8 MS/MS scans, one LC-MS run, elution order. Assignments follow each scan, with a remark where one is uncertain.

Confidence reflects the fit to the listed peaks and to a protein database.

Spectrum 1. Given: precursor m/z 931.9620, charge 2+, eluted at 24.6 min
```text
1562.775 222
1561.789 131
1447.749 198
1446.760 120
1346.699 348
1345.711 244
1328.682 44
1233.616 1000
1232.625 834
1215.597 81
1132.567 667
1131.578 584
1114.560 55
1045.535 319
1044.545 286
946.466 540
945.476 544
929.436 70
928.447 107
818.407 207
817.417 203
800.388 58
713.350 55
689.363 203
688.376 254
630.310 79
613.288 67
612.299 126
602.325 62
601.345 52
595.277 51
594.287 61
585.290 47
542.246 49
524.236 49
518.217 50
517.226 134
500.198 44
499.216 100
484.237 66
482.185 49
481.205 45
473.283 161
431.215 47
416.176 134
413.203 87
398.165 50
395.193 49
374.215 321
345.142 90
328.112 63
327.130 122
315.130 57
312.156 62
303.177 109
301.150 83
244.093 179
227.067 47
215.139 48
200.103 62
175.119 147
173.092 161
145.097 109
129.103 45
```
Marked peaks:
* 175.119 = y1
* 303.177 = y2
* 374.215 = y3
* 473.283 = y4
* 601.345 = y5
* 688.376 = y6
* 817.417 = y7
* 945.476 = y8
* 1044.545 = y9
* 1131.578 = y10
* 1232.625 = y11
* 1345.711 = y12
* 1446.760 = y13
* 1561.789 = y14
* 173.092 = b2
* 301.150 = b3
* 416.176 = b4
* 517.226 = b5
* 630.310 = b6
* 928.447 = y8-NH3
* 1114.560 = y10-NH3
* 1215.597 = y11-NH3
* 1328.682 = y12-NH3
* 398.165 = b4-H2O
* 499.216 = b5-H2O
* 500.198 = b5-NH3
* 612.299 = b6-H2O
* 613.288 = b6-NH3
* 713.350 = b7-H2O
* 800.388 = b8-H2O
* 145.097 = a2
* 200.103 = AQ internal
* 215.139 = TL internal
* 244.093 = QD internal
* 315.130 = AQD internal
* 327.130 = QDT-H2O internal
* 345.142 = QDT internal
* 431.215 = DTLT internal
Putative peptide: TAQDTLTSVQESQVAQR as its M+1 isotope (confidence 0.40) or TAQDTLTSVQESQ[Deamidated]VAQR (confidence 0.25) or TAQDTLTSVQ[Deamidated]ESQVAQR (confidence 0.20)
Precursor neutral mass: 1861.909 Da (M+1 peak)

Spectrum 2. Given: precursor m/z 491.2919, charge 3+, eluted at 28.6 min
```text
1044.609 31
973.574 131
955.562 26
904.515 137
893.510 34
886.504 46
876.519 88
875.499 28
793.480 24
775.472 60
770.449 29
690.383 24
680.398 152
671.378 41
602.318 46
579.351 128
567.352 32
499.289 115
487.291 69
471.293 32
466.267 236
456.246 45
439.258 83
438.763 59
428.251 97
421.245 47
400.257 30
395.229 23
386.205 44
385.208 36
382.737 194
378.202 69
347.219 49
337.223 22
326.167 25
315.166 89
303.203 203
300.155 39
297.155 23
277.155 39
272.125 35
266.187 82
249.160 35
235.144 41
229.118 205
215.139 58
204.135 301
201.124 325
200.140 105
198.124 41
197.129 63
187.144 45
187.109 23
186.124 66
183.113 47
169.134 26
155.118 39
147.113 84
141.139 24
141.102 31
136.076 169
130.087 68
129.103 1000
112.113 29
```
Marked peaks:
* 147.113 = y1
* 204.135 = y2
* 303.203 = y3
* 466.267 = y4
* 579.351 = y5
* 680.398 = y6
* 793.480 = y7
* 876.519 = y8
* 438.763 = y8²⁺
* 973.574 = y9
* 487.291 = y9²⁺
* 1044.609 = y10
* 200.140 = b2
* 315.166 = b3
* 428.251 = b4
* 499.289 = b5
* 893.510 = b9
* 129.103 = y1-H2O
* 130.087 = y1-NH3
* 186.124 = y2-H2O
* 187.109 = y2-NH3
* 775.472 = y7-H2O
* 955.562 = y9-H2O
* 183.113 = b2-NH3
* 297.155 = b3-H2O
* 875.499 = b9-H2O
* 400.257 = a4
* 471.293 = a5
* 169.134 = T[Dehydrated]L-CO internal
* 187.144 = LT-CO internal
* 197.129 = T[Dehydrated]L internal
* 201.124 = DI-CO internal
* 215.139 = LT internal
* 229.118 = DI internal
* 249.160 = LY-CO internal
* 277.155 = LY internal
* 300.155 = DIA internal
* 378.202 = TLY internal
* 395.229 = PT[Dehydrated]LT internal
* 671.378 = PT[Dehydrated]LTLY internal
* 136.076 = Imm-Y
Putative peptide: AKDIAPT[Dehydrated]LTLYVGK (confidence 0.85)
Backbone bonds with an ion: 12 of 13; Precursor neutral mass: 1470.854 Da

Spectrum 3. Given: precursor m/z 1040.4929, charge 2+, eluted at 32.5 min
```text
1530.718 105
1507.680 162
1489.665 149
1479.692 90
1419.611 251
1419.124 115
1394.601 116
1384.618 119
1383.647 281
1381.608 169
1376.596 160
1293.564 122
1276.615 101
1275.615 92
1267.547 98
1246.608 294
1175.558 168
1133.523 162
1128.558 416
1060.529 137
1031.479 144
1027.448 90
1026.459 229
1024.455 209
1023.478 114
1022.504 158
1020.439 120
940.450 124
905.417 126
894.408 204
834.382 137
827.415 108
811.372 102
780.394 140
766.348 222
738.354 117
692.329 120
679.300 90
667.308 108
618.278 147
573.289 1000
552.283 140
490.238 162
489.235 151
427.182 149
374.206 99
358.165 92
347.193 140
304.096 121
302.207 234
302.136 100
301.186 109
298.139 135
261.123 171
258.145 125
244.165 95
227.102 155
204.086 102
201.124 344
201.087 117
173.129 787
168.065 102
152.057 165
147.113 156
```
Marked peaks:
* 147.113 = y1
* 347.193 = y3
* 573.289 = y5
* 1060.529 = y9
* 1175.558 = y10
* 1246.608 = y11
* 1383.647 = y12
* 692.329 = y12²⁺
* 1530.718 = y13
* 940.450 = y16²⁺
* 201.087 = b2
* 302.136 = b3
* 834.382 = b7
* 905.417 = b8
* 1020.439 = b9
* 1133.523 = b10
* 1293.564 = b11
* 1394.601 = b12
* 1507.680 = b13
* 258.145 = y2-H2O
* 679.300 = b6-H2O
* 1376.596 = b12-H2O
* 1489.665 = b13-H2O
* 1479.692 = a13
* 1031.479 = p-H2O²⁺
* 298.139 = PEA internal
* 427.182 = PEAE internal
Putative peptide: AETFTFHADLC[Carbamidomethyl]TLPEAEK (confidence 0.99)
Backbone bonds with an ion: 13 of 17; Precursor neutral mass: 2078.971 Da

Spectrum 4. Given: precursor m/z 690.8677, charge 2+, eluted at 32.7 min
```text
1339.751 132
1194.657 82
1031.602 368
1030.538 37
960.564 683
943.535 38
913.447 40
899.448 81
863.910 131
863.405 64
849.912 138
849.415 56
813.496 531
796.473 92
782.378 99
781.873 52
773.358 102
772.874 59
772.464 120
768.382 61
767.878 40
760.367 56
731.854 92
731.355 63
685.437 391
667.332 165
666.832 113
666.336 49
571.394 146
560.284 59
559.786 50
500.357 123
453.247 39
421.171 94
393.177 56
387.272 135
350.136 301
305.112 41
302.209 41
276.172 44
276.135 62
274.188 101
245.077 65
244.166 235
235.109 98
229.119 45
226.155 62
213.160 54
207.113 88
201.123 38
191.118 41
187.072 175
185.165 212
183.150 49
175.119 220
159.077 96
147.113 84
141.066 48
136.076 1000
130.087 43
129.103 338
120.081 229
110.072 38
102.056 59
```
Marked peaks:
* 175.119 = y1
* 274.188 = y2
* 387.272 = y3
* 500.357 = y4
* 571.394 = y5
* 685.437 = y6
* 813.496 = y7
* 960.564 = y8
* 1031.602 = y9
* 1194.657 = y10
* 187.072 = b2
* 350.136 = b3
* 421.171 = b4
* 796.473 = y7-NH3
* 943.535 = y8-NH3
* 159.077 = a2
* 393.177 = a4
* 185.165 = LV-CO internal
* 207.113 = YA-CO internal
* 213.160 = LV internal
* 235.109 = YA internal
* 276.135 = FQ internal
* 102.056 = Imm-E
* 120.081 = Imm-F
* 136.076 = Imm-Y
Putative peptide: GEYAFQNALLVR (confidence 0.99)
Backbone bonds with an ion: 10 of 11; Precursor neutral mass: 1379.721 Da

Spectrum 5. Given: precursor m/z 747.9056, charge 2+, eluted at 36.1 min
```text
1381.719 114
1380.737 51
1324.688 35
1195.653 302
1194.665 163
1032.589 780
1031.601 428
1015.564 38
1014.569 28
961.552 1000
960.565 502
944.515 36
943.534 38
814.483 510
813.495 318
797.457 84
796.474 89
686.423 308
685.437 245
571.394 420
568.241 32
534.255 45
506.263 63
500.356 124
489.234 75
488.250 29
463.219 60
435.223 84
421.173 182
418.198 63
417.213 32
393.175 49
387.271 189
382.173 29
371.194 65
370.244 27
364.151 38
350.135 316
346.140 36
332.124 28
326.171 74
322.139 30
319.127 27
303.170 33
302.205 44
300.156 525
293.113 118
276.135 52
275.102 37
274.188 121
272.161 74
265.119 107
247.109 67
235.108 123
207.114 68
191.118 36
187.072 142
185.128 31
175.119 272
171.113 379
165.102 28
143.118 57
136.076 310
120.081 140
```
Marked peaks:
* 175.119 = y1
* 274.188 = y2
* 387.271 = y3
* 500.356 = y4
* 571.394 = y5
* 686.423 = y6
* 814.483 = y7
* 961.552 = y8
* 1032.589 = y9
* 1195.653 = y10
* 1324.688 = y11
* 1381.719 = y12
* 171.113 = b2
* 300.156 = b3
* 463.219 = b4
* 534.255 = b5
* 370.244 = y3-NH3
* 797.457 = y7-NH3
* 944.515 = y8-NH3
* 1015.564 = y9-NH3
* 143.118 = a2
* 272.161 = a3
* 435.223 = a4
* 506.263 = a5
* 185.128 = AL internal
* 187.072 = GE internal
* 207.114 = YA-CO internal
* 235.108 = YA internal
* 265.119 = EY-CO internal
* 275.102 = EY-H2O internal
* 276.135 = FQ internal
* 293.113 = EY internal
* 332.124 = GEY-H2O internal
* 346.140 = EYA-H2O internal
* 350.135 = GEY internal
* 364.151 = EYA internal
* 421.173 = GEYA internal
* 120.081 = Imm-F
* 136.076 = Imm-Y
Putative peptide: LGEYAFQN[Deamidated]ALLVR (confidence 0.90) or LGEYAFQ[Deamidated]NALLVR (confidence 0.05)
Backbone bonds with an ion: 12 of 12; Precursor neutral mass: 1493.797 Da

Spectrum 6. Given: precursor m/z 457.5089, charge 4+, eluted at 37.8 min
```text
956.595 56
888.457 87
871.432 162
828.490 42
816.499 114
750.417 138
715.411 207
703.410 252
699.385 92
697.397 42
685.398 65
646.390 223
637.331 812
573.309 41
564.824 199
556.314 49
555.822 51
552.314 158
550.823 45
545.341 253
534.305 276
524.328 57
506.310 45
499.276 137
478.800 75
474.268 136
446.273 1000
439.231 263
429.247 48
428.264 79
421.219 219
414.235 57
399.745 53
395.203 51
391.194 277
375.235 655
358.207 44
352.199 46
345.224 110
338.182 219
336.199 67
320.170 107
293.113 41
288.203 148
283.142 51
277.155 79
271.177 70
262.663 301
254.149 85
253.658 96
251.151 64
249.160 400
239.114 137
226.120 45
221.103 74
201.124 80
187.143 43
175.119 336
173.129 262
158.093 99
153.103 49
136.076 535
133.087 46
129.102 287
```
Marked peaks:
* 175.119 = y1
* 288.203 = y2
* 564.824 = y10²⁺
* 750.417 = y13²⁺
* 158.093 = y1-NH3
* 271.177 = y2-NH3
* 555.822 = y10-H2O²⁺
* 556.314 = y10-NH3²⁺
* 552.314 = b5-NH3
Putative peptide: VRALEEANADLEVKIR as its M+1 isotope (confidence 0.30)
Precursor neutral mass: 1826.006 Da (M+1 peak)

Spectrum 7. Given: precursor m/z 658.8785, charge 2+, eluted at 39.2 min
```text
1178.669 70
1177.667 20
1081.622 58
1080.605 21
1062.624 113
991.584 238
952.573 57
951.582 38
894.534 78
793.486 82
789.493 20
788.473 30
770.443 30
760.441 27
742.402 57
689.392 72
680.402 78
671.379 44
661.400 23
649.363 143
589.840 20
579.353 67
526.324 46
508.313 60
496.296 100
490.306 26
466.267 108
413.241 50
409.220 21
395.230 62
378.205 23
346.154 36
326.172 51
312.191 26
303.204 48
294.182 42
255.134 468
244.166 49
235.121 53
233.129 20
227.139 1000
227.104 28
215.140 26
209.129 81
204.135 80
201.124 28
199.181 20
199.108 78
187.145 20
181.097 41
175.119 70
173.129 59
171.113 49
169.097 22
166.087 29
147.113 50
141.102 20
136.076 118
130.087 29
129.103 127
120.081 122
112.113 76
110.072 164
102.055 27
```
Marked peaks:
* 147.113 = y1
* 204.135 = y2
* 303.204 = y3
* 466.267 = y4
* 579.353 = y5
* 680.402 = y6
* 793.486 = y7
* 894.534 = y8
* 991.584 = y9
* 496.296 = y9²⁺
* 1062.624 = y10
* 255.134 = b2
* 326.172 = b3
* 129.103 = y1-H2O
* 130.087 = y1-NH3
* 227.139 = a2
* 141.102 = AP-CO internal
* 169.097 = AP internal
* 171.113 = PT-CO internal
* 181.097 = PT-H2O internal
* 187.145 = TL-CO internal
* 199.108 = PT internal
* 215.140 = TL internal
* 294.182 = PTL-H2O internal
* 312.191 = PTL internal
* 378.205 = TLY internal
* 413.241 = PTLT internal
* 526.324 = PTLTL internal
* 689.392 = PTLTLY internal
* 136.076 = Imm-Y
Putative peptide: [Delta:H(2)C(2)]-DIAPTLTLYVGK (confidence 0.85)
Backbone bonds with an ion: 10 of 11; Precursor neutral mass: 1315.742 Da

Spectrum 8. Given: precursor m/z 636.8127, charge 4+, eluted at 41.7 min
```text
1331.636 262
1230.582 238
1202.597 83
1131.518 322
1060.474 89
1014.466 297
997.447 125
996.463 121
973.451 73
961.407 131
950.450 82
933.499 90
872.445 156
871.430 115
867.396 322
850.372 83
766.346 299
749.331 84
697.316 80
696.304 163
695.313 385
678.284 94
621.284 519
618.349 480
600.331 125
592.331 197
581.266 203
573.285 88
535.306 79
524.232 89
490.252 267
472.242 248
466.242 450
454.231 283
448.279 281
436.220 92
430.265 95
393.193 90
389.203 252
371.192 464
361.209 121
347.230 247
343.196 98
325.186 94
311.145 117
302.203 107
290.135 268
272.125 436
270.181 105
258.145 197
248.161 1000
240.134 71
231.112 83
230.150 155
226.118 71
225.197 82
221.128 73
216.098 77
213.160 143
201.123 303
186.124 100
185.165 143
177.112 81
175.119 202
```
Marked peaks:
* 175.119 = y1
* 466.242 = y4
* 581.266 = y5
* 695.313 = y6
* 766.346 = y7
* 867.396 = y8
* 1014.466 = y9
* 201.123 = b2
* 258.145 = b3
* 1202.597 = b11
* 1331.636 = b12
* 678.284 = y6-NH3
* 850.372 = y8-NH3
* 996.463 = y9-H2O
* 997.447 = y9-NH3
* 240.134 = b3-H2O
* 230.150 = a3
Putative peptide: SLGISPFHEYAEVVFTANDSGFR as its M+1 isotope (confidence 0.99)
Backbone bonds with an ion: 11 of 22; Precursor neutral mass: 2543.222 Da (M+1 peak)

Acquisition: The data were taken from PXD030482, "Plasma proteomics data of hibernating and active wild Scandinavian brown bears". The sample under study is from Ursus arctos arctos. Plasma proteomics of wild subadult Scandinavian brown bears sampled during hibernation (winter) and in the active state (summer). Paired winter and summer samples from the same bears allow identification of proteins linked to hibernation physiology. EDTA plasma denatured with deoxycholate, reduced, alkylated, 50K MWCO filtration, permeate trypsin digested, StageTip desalted; nanoLC (C18, 60 min gradient) Q Exactive HF, data-dependent top-20 HCD, positive mode. Sample details: material: blood plasma (EDTA); extract: 50K MWCO filter permeate. Digestion: trypsin. How were the spectra acquired? On Q Exactive HF, using HCD.